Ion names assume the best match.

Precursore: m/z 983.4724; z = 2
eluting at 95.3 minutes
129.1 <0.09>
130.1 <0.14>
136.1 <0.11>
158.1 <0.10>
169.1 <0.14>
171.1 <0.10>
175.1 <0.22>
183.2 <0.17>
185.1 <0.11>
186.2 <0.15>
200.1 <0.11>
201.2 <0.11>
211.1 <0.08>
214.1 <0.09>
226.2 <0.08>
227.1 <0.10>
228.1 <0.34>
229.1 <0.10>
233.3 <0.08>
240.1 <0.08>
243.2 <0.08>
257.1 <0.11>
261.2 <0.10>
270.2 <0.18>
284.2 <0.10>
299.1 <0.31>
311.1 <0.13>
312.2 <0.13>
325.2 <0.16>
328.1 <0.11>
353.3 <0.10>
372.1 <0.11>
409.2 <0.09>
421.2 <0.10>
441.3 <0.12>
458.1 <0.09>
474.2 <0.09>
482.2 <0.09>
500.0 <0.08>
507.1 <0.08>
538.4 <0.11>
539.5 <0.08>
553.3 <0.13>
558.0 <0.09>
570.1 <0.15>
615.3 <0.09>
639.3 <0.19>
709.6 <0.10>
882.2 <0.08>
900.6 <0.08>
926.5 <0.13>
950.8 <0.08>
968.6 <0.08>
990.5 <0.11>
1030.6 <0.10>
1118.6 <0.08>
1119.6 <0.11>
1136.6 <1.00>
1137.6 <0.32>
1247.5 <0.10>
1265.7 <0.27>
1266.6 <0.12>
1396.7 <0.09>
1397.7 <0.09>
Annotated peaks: 175.1 [y1+ +R] | 409.2 [y3+ +FS] | 639.3 [y5+ +TE] | 926.5 [y7+ +TW] | 1136.6 [y9+ +PI] | 1265.7 [y10+ +E] | 1396.7 [y11+ +M] | 228.1 [b2+ +LN] | 299.1 [b3+ +A] | 441.3 [b5+ +AA] | 158.1 [y1-NH3+] | 1118.6 [y9-H2O+] | 211.1 [b2-NH3+] | 353.3 [b4-NH3+] | 553.3 [b6-NH3+] | 200.1 [a2+] | 1137.6 [y9+ iso1] | 1266.6 [y10+ iso1] | 1397.7 [y11+ iso1]
Leading candidate: LNAAAEMEPITWTEFSR
ID confidence: secure
Error: +0.0 ppm | Intensity explained: 45% | Backbone bonds with an ion: 10 of 16 | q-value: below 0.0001 | Protein: Glycine dehydrogenase (decarboxylating) (gcvP, A0QYF7) | Residues: 505-521 | Species: Mycolicibacterium smegmatis

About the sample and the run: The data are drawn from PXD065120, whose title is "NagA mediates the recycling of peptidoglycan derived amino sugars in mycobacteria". The biological material was derived from Mycolicibacterium smegmatis. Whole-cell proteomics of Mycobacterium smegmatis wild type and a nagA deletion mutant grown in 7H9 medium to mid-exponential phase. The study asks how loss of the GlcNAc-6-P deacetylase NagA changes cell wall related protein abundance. Experimental condition: material: whole cells; medium: Middlebrook 7H9; time: mid-exponential phase (OD600 0.8); genotype: nagA deletion mutant. Proteolysis: trypsin. Instrument | Orbitrap Fusion. The fragment scans are low resolution (about ±0.5 m/z).